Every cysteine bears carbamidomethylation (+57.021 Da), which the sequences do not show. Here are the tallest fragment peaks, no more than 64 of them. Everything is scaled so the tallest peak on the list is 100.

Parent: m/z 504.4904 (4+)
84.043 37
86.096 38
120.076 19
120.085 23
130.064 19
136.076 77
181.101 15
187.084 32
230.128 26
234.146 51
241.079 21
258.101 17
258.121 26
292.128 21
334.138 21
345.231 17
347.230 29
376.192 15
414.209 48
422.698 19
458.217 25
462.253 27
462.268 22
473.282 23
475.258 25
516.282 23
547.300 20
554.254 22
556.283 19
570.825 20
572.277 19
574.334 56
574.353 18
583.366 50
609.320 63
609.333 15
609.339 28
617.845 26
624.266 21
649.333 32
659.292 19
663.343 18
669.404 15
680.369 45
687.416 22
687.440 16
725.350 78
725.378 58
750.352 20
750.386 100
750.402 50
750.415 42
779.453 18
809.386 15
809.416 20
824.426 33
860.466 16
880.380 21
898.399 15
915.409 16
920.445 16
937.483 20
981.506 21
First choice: QTIDNSQGAYQEAFDISK, probability 99%
PTMs: none; Formula: C86H131N23O33; Share of listed intensity explained: 32%; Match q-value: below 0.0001; Protein match: 14-3-3 protein theta (YWHAQ, P27348); Organism: Homo sapiens; Observed mass: 2013.932 Da
Fragment ions: {"immonium E-H2O": 84.043, "immonium L/I": 86.096, "immonium Y": 136.076, "y2": 234.146, "int GAY": 292.128, "int AFD": 334.138, "y3": 347.230, "b4": 458.217, "y4": 462.253, "b5-H2O": 554.254, "b5": 572.277, "y5": 609.320, "b6": 659.292, "y6-NH3": 663.343, "y6": 680.369, "y7": 809.416, "b9-NH3": 898.399, "b9": 915.409, "y8-NH3": 920.445}

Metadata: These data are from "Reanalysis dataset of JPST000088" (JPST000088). Sample source (organism): Homo sapiens. Human dermal fibroblast proteome digested, analysed without prefractionation on a two-meter-long monolithic silica C18 capillary column coupled to a TripleTOF 5600; searched with ProteinPilot, X!Tandem and Comet at 1% FDR. For digestion, trypsin was used. Which instrument? TripleTOF 5600.